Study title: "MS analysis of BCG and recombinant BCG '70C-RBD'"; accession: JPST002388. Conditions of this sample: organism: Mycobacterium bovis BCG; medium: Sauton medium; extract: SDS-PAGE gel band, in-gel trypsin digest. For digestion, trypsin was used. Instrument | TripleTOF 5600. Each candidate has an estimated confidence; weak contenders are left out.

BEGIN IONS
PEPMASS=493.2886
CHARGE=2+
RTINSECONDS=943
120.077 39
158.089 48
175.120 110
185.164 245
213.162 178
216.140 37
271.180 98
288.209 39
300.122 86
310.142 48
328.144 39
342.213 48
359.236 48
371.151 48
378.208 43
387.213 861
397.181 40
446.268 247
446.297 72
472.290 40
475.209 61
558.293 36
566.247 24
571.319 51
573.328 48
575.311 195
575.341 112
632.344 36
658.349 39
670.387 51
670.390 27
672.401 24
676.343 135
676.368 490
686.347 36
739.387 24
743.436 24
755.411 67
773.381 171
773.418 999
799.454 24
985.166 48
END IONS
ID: VIPTESALR (prob. 0.99)
PTMs: none; Calculated mass: 984.5604 Da; Error: +2.3 ppm; Matched intensity: 73%; Cleavages seen: 7 of 8; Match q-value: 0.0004; Observed mass: 984.563 Da; Residues whose order the peaks leave open: V1-I2
Assigned peaks:
773.42  y(7)
387.21  y(7)^2
676.37  y(6)
446.27  y(4)
185.16  a(2)
575.31  y(5)
213.16  b(2)
175.12  y(1)
271.18  y(2)-17
755.41  y(7)-18
342.21  y(3)-17
359.24  y(3)
378.21  y(7)-18^2
288.21  y(2)
658.35  y(6)-18
558.29  y(5)-17